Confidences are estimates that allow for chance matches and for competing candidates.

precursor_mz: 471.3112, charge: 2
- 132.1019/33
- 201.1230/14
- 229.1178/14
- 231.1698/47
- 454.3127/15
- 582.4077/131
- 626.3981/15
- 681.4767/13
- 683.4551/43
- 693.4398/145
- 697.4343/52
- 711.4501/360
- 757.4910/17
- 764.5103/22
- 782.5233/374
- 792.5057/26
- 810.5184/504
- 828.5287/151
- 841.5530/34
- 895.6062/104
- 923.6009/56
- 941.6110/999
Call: IARLKEVL (confident, 99%)
Modified residues: none
Chemical formula: C43H80N12O11
Theoretical neutral mass: 940.6070 Da
Share of listed intensity explained: 91%
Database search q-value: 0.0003
From protein: Farnesyl pyrophosphate synthase (FDPS, P14324)
Residues: 108-115
Taxon: Homo sapiens
Precursor neutral mass: 940.608 Da
Residues the ladder does not order: R3-L4
Assigned peaks: 132.1019 is y1, 231.1698 is y2, 757.4910 is y6, 828.5287 is y7, 454.3127 is b4, 582.4077 is b5, 711.4501 is b6, 810.5184 is b7, 693.4398 is b6-H2O, 792.5057 is b7-H2O, 683.4551 is a6, 782.5233 is a7, 941.6110 is p, 201.1230 is int. EV-CO, 229.1178 is int. EV

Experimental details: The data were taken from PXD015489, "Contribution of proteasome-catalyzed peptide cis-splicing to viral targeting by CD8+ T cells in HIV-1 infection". Sample from Homo sapiens. Recorded for this sample: strain: C8166; material: T cell line cells; treatment: HIV-1 IIIB infection; extract: HLA class I-bound peptides (W6/32 immunoprecipitation). The experiment did not involve protease digestion of the sample. Tandem mass spectra were obtained on Orbitrap Fusion Lumos.